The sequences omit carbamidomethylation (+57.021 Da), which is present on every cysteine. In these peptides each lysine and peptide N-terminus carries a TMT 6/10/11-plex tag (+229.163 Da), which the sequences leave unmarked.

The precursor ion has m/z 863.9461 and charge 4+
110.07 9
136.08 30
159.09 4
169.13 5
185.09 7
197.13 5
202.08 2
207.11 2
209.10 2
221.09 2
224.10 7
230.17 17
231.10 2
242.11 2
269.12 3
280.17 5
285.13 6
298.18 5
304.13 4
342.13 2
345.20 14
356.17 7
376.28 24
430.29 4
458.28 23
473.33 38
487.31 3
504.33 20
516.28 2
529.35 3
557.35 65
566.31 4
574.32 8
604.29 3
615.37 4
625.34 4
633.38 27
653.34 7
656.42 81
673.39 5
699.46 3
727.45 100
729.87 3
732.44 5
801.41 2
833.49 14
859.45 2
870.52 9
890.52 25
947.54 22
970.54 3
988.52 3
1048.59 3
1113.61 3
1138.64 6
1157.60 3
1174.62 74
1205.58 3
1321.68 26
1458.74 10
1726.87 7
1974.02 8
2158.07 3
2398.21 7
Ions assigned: 376.28: y1+; 504.33: y2+; 633.38: y3+; 732.44: y4+; 833.49: y5+; 1174.62: y8+; 1321.68: y9+; 1458.74: y10+; 729.87: y10++; 1974.02: y15+; 345.20: b1+; 458.28: b2+; 557.35: b3+; 656.42: b4+; 727.45: b5+; 890.52: b6+; 947.54: b7+; 1048.59: b8+; 487.31: y2-NH3+; 615.37: y3-H2O+; 2158.07: y17-NH3+; 430.29: a2+; 529.35: a3+; 699.46: a5+; 859.45: p-H2O++++; 169.13: int PV-CO; 185.09: int SP; 197.13: int PV; 202.08: int NS; 209.10: int AH; 221.09: int YG; 231.10: int TE; 280.17: int PVT-H2O; 285.13: int HF; 298.18: int PVT; 342.13: int PED; 356.17: int FAH; 516.28: int PVTFA; 653.34: int PVTFAH; 110.07: immonium H; 136.08: immonium Y; 230.17: tag ion
Proposed peptides:
* DLVVAYGTTENSPVTFAHFPEDTVEQK | 0.99
PTMs: only the fixed ones
Error: -0.0 ppm
Cleavages seen: 17 of 26
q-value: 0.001
Source protein: Medium-chain acyl-CoA ligase ACSF2, mitochondrial (ACSF2, Q96CM8)
Position in protein: 403-429
Taxon: Homo sapiens
Precursor neutral mass: 3451.755 Da
Order not fixed by the main ion series: T9-S12, P13-A17, P20-D22

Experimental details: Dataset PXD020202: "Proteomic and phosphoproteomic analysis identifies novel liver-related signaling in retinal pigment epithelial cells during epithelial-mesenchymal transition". Material from Homo sapiens was analysed. Conditions of this sample: strain: hiPSC-derived retinal pigment epithelium (from IMR-90 fibroblast iPSCs); material: cells. The digesting enzyme was trypsin. Spectrometer: Q Exactive. Fragment peaks have been charge-reduced to 1+ wherever their charge could be determined.